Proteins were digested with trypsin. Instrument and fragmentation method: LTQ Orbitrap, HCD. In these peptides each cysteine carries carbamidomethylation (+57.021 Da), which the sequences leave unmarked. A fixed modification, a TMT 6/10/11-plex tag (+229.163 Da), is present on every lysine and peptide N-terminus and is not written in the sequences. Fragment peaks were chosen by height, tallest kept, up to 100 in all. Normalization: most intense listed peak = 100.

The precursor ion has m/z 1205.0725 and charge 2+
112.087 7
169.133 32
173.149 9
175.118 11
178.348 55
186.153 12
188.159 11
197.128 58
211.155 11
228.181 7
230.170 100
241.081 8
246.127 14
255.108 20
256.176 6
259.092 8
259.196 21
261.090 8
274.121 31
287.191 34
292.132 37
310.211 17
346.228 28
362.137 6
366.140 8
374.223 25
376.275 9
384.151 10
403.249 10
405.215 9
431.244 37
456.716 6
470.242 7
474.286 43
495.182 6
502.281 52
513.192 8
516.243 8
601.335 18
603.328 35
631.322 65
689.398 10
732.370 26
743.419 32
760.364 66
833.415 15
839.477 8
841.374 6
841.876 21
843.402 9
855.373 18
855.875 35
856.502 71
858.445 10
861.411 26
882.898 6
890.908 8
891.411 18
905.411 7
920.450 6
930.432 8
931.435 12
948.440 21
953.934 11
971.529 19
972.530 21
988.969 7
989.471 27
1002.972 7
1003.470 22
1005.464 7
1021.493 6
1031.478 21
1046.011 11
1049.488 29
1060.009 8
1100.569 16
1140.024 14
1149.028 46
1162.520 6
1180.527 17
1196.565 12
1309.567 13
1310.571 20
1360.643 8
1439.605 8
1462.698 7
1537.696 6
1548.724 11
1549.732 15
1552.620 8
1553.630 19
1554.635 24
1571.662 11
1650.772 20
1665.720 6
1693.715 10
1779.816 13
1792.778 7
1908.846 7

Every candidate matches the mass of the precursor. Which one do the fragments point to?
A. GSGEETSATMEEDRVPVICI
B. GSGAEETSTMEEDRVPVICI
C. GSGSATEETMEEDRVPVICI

Answer B: GSGAEETSTMEEDRVPVICI. The b and y ion matches total 17 for A, 22 for B and 17 for C.

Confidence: 99%
What each peak is:
y2: 292.132
y3: 405.215
y5: 601.335
y7: 856.502
y8: 971.529
y9: 1100.569
y11: 1360.643
y13: 1548.724
b1: 287.191
b2: 374.223
b3: 431.244
b4: 502.281
b5: 631.322
b6: 760.364
b7: 861.411
b8: 948.440
b9: 1049.488
b10: 1180.527
b11: 1309.567
b13: 1553.630
b14++: 855.373
b17++: 1002.972
y2-H2O: 274.121
y7-NH3: 839.477
b7-H2O: 843.402
b8-H2O: 930.432
b9-H2O: 1031.478
b10-H2O: 1162.520
a1: 259.196
a2: 346.228
a3: 403.249
a4: 474.286
a5: 603.328
a6: 732.370
a7: 833.415
a8: 920.450
a9: 1021.493
prec-NH3++: 1196.565
PVI internal: 310.211
TME internal: 362.137
PVIC internal: 470.242
Imm-R-NH3: 112.087
tag ion: 230.170
b14++ 13C: 855.875
y8 13C: 972.530
b11 13C: 1310.571
y13 13C: 1549.732
b13 13C: 1554.635